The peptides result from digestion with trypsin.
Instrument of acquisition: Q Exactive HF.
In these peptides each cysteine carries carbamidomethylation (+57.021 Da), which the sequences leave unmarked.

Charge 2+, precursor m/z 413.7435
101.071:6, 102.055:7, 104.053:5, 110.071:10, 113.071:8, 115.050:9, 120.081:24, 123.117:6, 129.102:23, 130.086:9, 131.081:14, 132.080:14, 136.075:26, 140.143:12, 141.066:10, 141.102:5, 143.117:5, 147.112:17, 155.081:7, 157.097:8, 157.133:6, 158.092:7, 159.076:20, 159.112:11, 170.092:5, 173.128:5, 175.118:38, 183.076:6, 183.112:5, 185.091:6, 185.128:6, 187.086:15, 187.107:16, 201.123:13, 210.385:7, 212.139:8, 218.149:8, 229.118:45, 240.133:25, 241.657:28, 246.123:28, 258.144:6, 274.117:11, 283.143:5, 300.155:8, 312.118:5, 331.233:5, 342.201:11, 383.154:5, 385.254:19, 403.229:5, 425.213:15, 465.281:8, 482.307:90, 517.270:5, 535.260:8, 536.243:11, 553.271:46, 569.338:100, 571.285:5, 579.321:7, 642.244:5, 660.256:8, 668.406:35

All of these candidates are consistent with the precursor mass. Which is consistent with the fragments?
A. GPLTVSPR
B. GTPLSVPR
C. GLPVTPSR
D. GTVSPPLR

Answer: D

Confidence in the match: 0.99
Ions assigned: y5 (569.338), y4 (482.307), y1 (175.118), y6 (668.406), y4^2 (241.657), b3-H2O (240.133), b2 (159.076), y3 (385.254), internal VS (187.107), a2 (131.081), internal TV (201.123), internal VS-CO (159.112), b2-H2O (141.066), internal SP-CO (157.097), y4-NH3 (465.281), y1-NH3 (158.092), internal SP (185.091), b3 (258.144), internal TV-CO (173.128), internal TV-H2O (183.112)